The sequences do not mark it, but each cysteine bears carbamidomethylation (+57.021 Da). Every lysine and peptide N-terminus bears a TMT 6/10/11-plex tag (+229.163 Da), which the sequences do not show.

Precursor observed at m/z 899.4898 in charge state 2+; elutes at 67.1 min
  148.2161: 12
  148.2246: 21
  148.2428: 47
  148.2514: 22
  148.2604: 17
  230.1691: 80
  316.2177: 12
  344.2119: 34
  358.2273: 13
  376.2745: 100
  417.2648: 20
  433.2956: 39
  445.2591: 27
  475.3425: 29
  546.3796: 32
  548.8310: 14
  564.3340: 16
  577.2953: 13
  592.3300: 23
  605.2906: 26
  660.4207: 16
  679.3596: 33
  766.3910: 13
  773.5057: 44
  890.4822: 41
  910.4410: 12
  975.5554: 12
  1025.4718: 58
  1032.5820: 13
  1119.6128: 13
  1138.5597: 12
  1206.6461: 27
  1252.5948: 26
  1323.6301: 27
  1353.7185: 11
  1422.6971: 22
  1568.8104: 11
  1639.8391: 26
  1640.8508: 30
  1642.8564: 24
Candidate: NTFSSGSDLNAVK
Estimated probability: 99%
Modified residues: only the fixed ones
Formula: C72[13C]8H130N18[15N]2O26
Mass error: -1.3 ppm
Explained intensity: 71%
Protein match: Ethylmalonyl-CoA decarboxylase (ECHDC1, A0ABI7XGP5)
Residues: 109-121
Measured neutral mass: 1796.965 Da
Fragment matches:
y1	376.27
y2	475.34
y3	546.38
y4	660.42
y5	773.51
y7	975.56
y8	1032.58
y9	1119.61
y10	1206.65
y11	1353.72
b1	344.21
b2	445.26
b3	592.33
b4	679.36
b5	766.39
b7	910.44
b8	1025.47
b9	1138.56
b10	1252.59
b11	1323.63
b12	1422.70
a1	316.22
a2	417.26
a3	564.33
parent-H2O++	890.48
tag ion	230.17

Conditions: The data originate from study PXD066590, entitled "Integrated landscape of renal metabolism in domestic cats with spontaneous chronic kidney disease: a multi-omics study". The sample analysed here came from Felis catus. The sample: material: kidney cortex. Protease: trypsin. The instrument was Orbitrap Fusion Lumos.